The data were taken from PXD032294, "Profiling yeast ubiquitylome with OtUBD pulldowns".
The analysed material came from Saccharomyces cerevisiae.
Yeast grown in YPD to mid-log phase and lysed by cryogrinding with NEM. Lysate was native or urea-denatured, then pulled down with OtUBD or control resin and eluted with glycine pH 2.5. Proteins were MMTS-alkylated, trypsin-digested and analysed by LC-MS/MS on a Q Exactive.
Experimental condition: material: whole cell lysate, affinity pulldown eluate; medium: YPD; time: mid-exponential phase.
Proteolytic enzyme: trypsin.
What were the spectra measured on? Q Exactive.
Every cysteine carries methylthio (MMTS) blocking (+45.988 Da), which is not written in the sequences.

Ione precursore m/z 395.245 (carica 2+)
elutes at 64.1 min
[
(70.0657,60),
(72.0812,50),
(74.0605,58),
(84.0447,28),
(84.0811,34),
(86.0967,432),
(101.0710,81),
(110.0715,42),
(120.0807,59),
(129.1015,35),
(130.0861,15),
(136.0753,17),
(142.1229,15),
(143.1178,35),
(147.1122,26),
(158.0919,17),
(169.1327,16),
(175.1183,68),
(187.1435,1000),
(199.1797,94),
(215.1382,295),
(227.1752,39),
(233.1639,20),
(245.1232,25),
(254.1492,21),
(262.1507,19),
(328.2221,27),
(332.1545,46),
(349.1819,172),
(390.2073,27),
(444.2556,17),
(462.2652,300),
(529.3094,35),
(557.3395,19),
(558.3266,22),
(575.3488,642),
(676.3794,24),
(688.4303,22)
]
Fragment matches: 187.1435 [a2], 575.3488 [y5], 86.0967 [imm. L/I], 462.2652 [y4], 215.1382 [b2], 349.1819 [y3], 199.1797 [int(LL-CO)], 175.1183 [y1], 74.0605 [a1], 332.1545 [y3-NH3], 227.1752 [int(LL)], 328.2221 [b3], 245.1232 [y2-NH3], 558.3266 [y5-NH3], 688.4303 [y6], 557.3395 [y5-H2O], 262.1507 [y2], 444.2556 [y4-H2O], 158.0919 [y1-NH3]
Possible sequences: {"TLLISSR": 0.99}
Modified residues: none
Elemental formula: C34H64N10O11
Bonds covered: 6 of 6
From protein: Ribosome biogenesis protein BRX1 (BRX1, Q08235)
Position in protein: 33-39
Protein's organism: Saccharomyces cerevisiae